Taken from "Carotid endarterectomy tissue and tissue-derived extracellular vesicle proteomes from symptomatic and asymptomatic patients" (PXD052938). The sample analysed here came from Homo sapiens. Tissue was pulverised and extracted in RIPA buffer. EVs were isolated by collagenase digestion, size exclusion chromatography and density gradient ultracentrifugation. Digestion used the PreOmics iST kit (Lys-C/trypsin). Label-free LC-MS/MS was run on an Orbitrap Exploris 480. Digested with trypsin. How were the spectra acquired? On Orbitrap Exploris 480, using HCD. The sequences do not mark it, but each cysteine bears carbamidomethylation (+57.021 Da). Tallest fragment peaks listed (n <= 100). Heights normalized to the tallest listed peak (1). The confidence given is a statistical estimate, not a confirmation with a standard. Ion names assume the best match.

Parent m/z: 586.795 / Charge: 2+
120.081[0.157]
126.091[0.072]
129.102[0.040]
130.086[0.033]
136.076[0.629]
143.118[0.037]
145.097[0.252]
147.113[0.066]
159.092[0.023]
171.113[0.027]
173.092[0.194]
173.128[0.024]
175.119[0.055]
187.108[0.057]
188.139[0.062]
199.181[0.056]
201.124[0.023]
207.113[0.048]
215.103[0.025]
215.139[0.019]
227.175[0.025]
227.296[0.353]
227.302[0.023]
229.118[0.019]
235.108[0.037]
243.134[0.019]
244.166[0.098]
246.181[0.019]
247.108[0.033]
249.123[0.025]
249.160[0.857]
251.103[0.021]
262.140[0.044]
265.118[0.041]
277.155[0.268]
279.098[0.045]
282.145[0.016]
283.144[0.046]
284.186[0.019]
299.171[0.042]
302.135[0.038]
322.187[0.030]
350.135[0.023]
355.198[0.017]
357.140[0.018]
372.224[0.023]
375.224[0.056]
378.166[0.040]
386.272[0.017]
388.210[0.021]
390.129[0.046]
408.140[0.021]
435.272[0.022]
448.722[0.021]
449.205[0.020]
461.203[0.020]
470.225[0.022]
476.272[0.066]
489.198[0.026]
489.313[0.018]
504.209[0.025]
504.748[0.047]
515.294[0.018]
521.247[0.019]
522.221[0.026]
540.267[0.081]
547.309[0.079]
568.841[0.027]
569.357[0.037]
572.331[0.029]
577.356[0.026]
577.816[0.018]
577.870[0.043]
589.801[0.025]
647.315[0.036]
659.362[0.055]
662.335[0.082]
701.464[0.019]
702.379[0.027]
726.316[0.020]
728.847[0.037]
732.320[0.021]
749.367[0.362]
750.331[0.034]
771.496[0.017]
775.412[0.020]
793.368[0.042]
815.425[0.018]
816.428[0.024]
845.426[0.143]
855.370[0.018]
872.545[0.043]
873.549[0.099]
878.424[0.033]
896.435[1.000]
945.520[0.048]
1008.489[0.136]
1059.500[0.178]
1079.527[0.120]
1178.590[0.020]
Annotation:
- 120.08: imm(F)
- 129.10: y1-H2O
- 130.09: y1-NH3
- 136.08: imm(Y)
- 147.11: y1
- 201.12: internal LD-CO
- 207.11: internal FS-CO
- 215.14: internal TL
- 229.12: internal LD
- 235.11: internal FS
- 249.16: a2
- 262.14: y2
- 277.16: b2
- 350.14: internal FSD
- 375.22: y3
- 448.72: y8++
- 476.27: y4
- 521.25: y9-H2O++
- 547.31: y5
- 662.34: y6
- 749.37: y7
- 878.42: y8-H2O
- 896.44: y8
- 1059.50: y9
Proposed sequence: LYFSDATLDK
Conf.: very strong, 99%
Protein match: Prolow-density lipoprotein receptor-related protein 1 (LRP1, Q07954)
Species: Homo sapiens
Observed mass: 1171.575 Da
Order not fixed by the main ion series: none
Probable second peptide in the scan: TAEYDVAYGESHLFR [z=3] - b2 173.09, y1 175.12, b3 302.14, y2 322.19, y3 435.27, y4 572.33, y5 659.36, b7 750.33, y7 845.43, y8 1008.49, y9 1079.53, y10 1178.59